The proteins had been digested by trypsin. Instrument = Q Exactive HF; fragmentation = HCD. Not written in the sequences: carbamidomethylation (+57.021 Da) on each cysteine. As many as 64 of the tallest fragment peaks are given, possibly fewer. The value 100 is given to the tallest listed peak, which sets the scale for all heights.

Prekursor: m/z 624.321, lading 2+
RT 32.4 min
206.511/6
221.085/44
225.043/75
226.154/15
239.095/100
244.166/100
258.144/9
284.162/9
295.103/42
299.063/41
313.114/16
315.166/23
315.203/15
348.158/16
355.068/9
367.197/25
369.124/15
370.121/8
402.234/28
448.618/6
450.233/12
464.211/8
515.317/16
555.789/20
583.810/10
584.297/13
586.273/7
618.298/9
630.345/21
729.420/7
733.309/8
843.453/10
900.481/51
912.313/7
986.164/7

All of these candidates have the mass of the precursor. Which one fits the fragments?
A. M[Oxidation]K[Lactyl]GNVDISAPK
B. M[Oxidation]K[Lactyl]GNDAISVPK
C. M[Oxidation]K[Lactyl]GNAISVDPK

Answer: A
A count of matched b and y ions gives 11 for A, 5 for B and 5 for C.

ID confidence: fairly confident, 90%
Annotated peaks: 226.154 = y2-18 | 244.166 = y2 | 284.162 = b2-64 | 315.203 = y3 | 348.158 = b2 | 402.234 = y4 | 515.317 = y5 | 618.298 = b5 | 630.345 = y6 | 729.420 = y7 | 733.309 = b6 | 843.453 = y8 | 900.481 = y9